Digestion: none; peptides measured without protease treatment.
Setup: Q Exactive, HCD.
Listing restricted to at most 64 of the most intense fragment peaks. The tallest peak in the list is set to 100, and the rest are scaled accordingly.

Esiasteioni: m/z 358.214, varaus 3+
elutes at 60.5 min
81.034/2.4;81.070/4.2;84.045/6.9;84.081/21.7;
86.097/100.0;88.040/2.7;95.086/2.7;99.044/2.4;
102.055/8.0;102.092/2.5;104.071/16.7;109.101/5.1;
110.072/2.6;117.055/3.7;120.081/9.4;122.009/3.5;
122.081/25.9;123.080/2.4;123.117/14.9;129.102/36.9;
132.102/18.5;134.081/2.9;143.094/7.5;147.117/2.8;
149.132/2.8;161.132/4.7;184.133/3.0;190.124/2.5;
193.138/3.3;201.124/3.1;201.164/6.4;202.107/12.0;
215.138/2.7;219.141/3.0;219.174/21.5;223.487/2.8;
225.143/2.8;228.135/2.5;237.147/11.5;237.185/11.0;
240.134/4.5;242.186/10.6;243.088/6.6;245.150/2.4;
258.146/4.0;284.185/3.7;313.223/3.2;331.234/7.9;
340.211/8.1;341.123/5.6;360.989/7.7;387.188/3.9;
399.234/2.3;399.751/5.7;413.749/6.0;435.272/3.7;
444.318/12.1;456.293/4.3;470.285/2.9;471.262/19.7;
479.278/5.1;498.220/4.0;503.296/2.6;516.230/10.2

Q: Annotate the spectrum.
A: immonium E-H2O 84.045; immonium K-NH3 84.081; immonium L/I 86.097; immonium E 102.055; y1 132.102; b2-H2O 240.134; b2 258.146; y3-H2O 313.223; y3 331.234; b3 387.188; y4 444.318; b4-H2O 498.220; b4 516.230

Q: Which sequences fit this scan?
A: KEEEILKAL
Certainty: 99%